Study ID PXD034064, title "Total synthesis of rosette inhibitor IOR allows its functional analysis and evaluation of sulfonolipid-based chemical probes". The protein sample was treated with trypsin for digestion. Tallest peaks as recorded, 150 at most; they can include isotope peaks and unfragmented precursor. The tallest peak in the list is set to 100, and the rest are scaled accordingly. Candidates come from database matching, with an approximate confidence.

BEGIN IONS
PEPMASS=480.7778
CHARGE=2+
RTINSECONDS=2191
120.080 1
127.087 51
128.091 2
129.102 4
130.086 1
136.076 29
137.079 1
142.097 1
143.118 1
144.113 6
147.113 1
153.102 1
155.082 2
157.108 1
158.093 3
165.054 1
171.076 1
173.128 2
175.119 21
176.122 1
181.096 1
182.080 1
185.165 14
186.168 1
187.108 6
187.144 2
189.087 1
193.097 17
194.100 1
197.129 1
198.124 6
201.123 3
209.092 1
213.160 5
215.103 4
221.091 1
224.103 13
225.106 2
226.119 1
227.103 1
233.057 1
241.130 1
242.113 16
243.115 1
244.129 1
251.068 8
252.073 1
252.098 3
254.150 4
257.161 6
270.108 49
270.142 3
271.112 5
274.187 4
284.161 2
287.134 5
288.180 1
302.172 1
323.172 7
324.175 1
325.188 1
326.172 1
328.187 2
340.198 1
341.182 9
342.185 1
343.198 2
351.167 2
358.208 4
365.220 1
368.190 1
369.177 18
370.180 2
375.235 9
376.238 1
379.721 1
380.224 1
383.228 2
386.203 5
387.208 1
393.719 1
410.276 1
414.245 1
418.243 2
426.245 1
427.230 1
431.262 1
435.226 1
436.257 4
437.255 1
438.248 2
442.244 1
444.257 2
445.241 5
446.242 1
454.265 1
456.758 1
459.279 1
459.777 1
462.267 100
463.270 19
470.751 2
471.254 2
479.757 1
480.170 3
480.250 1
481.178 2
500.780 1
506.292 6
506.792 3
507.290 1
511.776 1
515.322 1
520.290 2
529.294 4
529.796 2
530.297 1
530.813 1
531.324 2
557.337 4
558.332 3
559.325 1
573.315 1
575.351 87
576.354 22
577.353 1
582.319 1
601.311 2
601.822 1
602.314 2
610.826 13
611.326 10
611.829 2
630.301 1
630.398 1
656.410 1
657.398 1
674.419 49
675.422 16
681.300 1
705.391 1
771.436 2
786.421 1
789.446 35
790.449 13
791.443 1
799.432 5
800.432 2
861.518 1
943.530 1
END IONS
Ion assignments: y_1 +R 175.119, y_2 +V 274.187, y_3 +T 375.235, y_4 +S 462.267, y_5 +I 575.351, y_5^2 288.180, y_6 +V 674.419, y_7 +D 789.446, b_2 +K[+43.0058]D 287.134, b_3 +V 386.203, b_7^2 393.719, y_1-H2O 157.108, y_1-NH3 158.093, y_2-NH3 257.161, y_4-H2O 444.257, y_4-NH3 445.241, y_5-H2O 557.337, y_6-H2O 656.410, y_6-NH3 657.398, y_7-H2O 771.436, b_2-NH3 270.108, b_3-H2O 368.190, b_3-NH3 369.177, a_1 144.113, a_3 358.208, int. ST-H2O 171.076, int. IS-CO 173.128, int. VI-CO 185.165, int. DV-CO 187.108, int. ST 189.087, int. IS 201.123, int. VI 213.160, int. DV 215.103, int. IST-H2O 284.161, int. IST 302.172, int. DVI 328.187, y_1+i 176.122, int. VI-CO+i 186.168, b_2-NH3+i 271.112, b_3-NH3+i 370.180, y_3+i 376.238, b_3+i 387.208, y_4-NH3+i 446.242, y_4+i 463.270, y_5+i 576.354, y_5+2i 577.353, y_6+i 675.422, y_7+i 790.449
Interpretation: K[+43.0058]DVISTVR
Estimated confidence: 0.80
Competing matches: [+43.0058]-KDVISTVR (0.10)
The site of the modification is ambiguous.
Precursor neutral mass: 959.541 Da